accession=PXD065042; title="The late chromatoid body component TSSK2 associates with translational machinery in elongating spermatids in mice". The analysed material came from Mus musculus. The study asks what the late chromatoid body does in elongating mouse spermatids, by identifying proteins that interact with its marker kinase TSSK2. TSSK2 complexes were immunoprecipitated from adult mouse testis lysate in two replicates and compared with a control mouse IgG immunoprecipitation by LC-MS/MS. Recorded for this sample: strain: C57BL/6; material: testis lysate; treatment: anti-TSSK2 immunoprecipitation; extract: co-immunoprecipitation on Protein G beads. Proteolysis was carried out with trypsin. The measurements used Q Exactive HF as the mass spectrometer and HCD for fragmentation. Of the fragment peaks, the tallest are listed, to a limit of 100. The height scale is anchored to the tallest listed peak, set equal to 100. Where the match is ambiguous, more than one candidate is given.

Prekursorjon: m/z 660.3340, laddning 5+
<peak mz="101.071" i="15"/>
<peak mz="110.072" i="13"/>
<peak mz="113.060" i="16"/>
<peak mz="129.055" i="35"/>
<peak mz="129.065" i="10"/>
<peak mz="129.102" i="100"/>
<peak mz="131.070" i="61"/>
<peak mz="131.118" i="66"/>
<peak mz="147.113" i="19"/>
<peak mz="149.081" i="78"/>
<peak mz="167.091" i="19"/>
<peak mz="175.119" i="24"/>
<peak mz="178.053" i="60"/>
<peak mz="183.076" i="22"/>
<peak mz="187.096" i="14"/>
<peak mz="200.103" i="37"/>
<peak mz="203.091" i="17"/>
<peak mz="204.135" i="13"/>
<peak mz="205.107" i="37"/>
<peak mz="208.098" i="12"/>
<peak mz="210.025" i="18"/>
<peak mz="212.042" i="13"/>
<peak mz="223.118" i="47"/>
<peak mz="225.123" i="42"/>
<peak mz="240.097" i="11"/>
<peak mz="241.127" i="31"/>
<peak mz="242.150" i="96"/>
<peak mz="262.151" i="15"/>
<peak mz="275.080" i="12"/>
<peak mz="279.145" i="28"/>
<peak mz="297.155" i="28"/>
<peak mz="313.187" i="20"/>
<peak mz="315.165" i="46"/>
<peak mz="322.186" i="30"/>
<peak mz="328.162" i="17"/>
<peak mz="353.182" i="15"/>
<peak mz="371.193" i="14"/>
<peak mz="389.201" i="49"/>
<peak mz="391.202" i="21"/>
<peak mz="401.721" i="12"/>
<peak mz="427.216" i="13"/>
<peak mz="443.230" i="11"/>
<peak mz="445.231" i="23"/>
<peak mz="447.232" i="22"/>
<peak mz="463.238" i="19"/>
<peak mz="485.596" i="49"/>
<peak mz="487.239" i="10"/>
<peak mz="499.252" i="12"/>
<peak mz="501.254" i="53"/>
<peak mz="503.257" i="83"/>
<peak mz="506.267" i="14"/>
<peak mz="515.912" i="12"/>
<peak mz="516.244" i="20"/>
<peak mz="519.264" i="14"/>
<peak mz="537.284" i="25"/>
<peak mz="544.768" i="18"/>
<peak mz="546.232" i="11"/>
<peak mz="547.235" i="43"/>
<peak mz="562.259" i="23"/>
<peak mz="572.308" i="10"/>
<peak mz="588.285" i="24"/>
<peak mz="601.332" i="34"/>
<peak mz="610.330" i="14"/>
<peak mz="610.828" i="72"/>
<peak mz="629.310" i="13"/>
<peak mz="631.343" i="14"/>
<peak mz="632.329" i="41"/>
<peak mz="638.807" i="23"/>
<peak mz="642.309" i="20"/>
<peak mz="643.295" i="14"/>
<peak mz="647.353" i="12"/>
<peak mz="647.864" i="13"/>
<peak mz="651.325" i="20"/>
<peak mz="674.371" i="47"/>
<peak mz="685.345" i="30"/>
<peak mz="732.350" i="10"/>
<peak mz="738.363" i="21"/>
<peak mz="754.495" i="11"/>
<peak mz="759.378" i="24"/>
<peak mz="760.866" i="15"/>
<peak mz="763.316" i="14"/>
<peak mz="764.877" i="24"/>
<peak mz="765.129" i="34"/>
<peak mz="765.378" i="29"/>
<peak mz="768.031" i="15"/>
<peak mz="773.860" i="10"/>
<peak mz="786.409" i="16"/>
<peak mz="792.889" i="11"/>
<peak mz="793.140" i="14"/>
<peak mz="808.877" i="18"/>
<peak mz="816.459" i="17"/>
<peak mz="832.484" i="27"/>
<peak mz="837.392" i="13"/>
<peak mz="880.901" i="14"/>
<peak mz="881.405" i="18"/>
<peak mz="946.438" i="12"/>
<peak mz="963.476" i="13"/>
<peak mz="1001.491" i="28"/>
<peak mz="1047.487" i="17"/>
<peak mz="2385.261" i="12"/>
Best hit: IQAQQQATKPSKEVSGPNETSSPGSEKPSGSR
ID confidence: 90%
Modified residues: none
Error: +3.1 ppm
Backbone bonds with an ion: 12 of 31
Marked peaks: Q immonium = 101.071 | y1 = 175.119 | b2-NH3 = 225.123 | b2 = 242.150 | y2 = 262.151 | b3 = 313.187 | y10++ = 501.254 | y5 = 503.257 | y11++ = 544.768 | y12++ = 588.285 | y13++ = 638.807 | y16++ = 808.877 | y17++ = 837.392 | y18++ = 880.901 | y18++ isotope = 881.405 | y10 = 1001.491